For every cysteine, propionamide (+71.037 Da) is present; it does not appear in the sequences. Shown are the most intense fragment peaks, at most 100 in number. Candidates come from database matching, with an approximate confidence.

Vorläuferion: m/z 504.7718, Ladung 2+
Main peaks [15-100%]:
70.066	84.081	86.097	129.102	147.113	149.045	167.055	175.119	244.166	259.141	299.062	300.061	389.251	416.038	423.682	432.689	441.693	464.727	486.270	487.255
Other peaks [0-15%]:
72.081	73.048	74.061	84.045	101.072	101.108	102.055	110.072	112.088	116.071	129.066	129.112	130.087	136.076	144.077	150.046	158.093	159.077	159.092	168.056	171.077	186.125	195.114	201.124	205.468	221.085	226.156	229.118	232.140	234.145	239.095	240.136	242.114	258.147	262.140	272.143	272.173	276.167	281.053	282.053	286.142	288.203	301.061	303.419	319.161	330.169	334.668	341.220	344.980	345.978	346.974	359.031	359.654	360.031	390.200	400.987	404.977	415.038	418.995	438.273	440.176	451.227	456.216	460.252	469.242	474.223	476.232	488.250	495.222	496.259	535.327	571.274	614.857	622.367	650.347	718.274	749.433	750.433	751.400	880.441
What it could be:
  KEESPPPPK (0.99)
Mods: none | Molecular formula: C45H73N11O15 | Calculated monoisotopic mass: 1007.5288 Da | Precursor mass error: +0.3 ppm | Matched intensity: 30% | Cleavages seen: 8 of 8 | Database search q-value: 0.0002 | Source protein: RNA-binding protein 6 (RBM6, P78332) | Position in protein: 888-896 | Stretches of unproven order: none
Peak identities:
| m/z | ion |
|---|---|
| 129.102 | y1-H2O |
| 84.081 | immonium K-NH3 |
| 70.066 | immonium P |
| 147.113 | y1 |
| 244.166 | y2 |
| 130.087 | y1-NH3 |
| 341.220 | y3 |
| 496.259 | prec-NH3++ |
| 571.274 | b5 |
| 535.327 | y5 |
| 240.136 | b2-H2O |
| 102.055 | immonium E |
| 84.045 | immonium E-H2O |
| 880.441 | y8 |
| 101.108 | a1 |
| 258.147 | b2 |
| 438.273 | y4 |
| 751.400 | y7 |
| 226.156 | y2-H2O |
| 622.367 | y6 |
| 334.668 | b6++ |
| 286.142 | b5++ |
| 456.216 | b4-H2O |
| 474.223 | b4 |

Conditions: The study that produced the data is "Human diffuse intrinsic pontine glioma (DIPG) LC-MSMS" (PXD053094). The material is from Homo sapiens. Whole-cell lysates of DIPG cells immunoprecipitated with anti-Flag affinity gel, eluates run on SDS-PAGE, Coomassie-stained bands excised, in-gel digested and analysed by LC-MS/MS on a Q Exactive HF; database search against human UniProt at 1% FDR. Digestion was done with trypsin. Data were collected with HCD fragmentation on Q Exactive HF.